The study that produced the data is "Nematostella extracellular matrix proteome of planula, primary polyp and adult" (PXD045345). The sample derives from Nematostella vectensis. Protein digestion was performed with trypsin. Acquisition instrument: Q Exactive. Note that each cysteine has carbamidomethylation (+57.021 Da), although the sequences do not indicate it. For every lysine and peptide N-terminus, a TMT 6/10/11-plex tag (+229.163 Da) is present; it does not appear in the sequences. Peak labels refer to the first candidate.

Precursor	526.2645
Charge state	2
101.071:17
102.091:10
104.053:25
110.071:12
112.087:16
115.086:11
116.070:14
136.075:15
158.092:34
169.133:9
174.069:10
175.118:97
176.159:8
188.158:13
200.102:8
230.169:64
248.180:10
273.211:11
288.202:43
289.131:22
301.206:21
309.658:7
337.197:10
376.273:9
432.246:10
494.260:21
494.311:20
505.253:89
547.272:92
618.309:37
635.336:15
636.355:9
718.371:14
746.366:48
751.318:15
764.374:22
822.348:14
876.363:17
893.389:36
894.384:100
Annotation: {"immonium Q": 101.07, "immonium M": 104.05, "immonium R-NH3": 112.09, "y1-NH3": 158.09, "y1": 175.12, "internal AQ": 200.10, "whole tag": 230.17, "a1": 273.21, "y2-NH3": 289.13, "b1": 301.21, "b2": 432.25, "y4": 505.25, "b3": 547.27, "b4": 618.31, "a5": 718.37, "b5": 746.37, "y6": 751.32}
Proposed peptide: AMDAQMR
Probability: 99%
Formula: C39[13C]4H75N12[15N]O13S2
Precursor mass error: -0.8 ppm
Explained intensity: 59%
Bond coverage: 6 of 6
Order not shown by the fragments: none